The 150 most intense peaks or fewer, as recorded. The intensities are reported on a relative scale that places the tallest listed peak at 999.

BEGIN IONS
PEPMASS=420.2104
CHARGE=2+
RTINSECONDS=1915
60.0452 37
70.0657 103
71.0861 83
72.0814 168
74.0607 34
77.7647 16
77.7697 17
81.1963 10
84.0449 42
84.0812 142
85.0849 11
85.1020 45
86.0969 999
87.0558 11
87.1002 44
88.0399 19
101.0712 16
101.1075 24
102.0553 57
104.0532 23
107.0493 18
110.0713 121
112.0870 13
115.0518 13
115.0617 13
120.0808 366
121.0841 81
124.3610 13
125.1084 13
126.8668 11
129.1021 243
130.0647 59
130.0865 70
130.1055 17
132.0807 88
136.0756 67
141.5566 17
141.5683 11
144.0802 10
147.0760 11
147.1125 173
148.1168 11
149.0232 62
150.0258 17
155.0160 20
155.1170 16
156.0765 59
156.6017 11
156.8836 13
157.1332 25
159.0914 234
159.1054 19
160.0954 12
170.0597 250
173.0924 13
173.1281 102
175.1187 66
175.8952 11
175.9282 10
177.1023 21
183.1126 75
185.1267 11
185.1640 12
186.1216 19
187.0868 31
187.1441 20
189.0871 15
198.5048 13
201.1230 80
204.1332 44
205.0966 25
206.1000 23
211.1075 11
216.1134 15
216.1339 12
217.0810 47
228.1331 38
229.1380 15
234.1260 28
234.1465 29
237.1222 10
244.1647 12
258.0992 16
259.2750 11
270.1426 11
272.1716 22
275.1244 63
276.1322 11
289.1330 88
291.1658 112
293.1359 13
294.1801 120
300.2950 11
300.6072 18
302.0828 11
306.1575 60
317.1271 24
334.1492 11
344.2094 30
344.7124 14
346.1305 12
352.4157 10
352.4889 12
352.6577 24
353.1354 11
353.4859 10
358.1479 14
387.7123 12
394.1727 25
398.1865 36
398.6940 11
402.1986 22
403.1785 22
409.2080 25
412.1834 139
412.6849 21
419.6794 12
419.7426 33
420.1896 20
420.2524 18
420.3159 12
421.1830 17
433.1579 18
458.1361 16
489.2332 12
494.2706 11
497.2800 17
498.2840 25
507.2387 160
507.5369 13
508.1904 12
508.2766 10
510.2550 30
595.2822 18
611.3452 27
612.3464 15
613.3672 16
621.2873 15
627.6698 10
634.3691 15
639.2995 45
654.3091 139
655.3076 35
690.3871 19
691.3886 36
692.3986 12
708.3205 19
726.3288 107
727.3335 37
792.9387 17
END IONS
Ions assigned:
y1: 147.11
y2: 294.18
y3: 409.21
y4: 510.26
y5: 639.30
y6: 726.33
b2: 201.12
y1-H2O: 129.10
y1-NH3: 130.09
y5-H2O: 621.29
y6-H2O: 708.32
b2-H2O: 183.11
a2: 173.13
internal SETD: 433.16
imm S: 60.05
imm T: 74.06
imm E-H2O: 84.04
imm K-NH3: 84.08
imm L/I: 86.10
imm D: 88.04
imm K: 101.11
imm E: 102.06
imm F: 120.08
imm K-NH3+i: 85.08
imm L/I+i: 87.10
imm F+i: 121.08
y1-H2O+i: 130.11
y1+i: 148.12
y6+i: 727.33
Peptide call: LSETDFK
Certainty: 99%
Modifications: none | Chemical formula: C37H58N8O14 | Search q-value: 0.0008 | Protein's organism: Homo sapiens | Measured neutral mass: 838.406 Da
Likely interfering peptide: WFSESGK (2+, m/z 420.70): y2 204.13, y3 291.17, b3 421.18, y5 507.24, y6 654.31

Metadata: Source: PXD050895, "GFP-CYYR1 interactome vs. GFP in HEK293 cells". The sample was taken from Homo sapiens. Experimental condition: strain: HEK293; material: cell lysate; extract: GFP-Trap affinity pull-down. Enzymatic digestion was performed using trypsin. Fragmentation was carried out by HCD, with Q Exactive HF-X as the instrument.